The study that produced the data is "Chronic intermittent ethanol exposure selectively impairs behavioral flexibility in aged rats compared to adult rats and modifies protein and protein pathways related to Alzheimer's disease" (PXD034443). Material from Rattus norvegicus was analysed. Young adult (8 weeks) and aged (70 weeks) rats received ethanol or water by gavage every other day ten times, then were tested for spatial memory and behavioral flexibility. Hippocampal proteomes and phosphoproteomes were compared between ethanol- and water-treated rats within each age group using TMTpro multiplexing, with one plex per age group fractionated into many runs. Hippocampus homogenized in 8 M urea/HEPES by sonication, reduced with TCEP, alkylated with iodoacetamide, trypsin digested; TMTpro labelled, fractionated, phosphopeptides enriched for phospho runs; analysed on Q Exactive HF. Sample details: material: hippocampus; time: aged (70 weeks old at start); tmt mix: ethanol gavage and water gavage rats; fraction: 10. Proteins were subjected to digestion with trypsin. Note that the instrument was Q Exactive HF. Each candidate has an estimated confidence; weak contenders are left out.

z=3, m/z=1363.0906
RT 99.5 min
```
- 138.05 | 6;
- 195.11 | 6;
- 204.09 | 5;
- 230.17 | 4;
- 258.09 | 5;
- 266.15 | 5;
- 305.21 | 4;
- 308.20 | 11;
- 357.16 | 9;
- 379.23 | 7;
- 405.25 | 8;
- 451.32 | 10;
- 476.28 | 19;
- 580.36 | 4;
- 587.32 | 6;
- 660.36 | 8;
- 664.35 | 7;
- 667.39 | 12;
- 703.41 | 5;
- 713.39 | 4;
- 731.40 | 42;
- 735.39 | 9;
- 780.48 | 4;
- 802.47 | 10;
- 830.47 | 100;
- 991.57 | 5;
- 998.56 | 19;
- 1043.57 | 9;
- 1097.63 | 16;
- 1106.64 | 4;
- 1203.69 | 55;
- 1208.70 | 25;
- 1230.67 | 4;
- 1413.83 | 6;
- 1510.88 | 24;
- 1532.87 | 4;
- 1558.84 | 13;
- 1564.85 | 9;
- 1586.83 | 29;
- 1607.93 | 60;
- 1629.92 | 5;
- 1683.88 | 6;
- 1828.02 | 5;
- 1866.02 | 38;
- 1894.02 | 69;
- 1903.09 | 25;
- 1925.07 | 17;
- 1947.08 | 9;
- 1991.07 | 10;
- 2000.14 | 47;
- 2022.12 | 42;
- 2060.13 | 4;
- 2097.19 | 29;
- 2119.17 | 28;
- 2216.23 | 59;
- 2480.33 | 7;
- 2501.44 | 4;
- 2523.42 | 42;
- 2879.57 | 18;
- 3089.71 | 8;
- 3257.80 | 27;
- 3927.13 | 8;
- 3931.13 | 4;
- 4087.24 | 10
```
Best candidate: unidentified
Precursor neutral mass: 4086.250 Da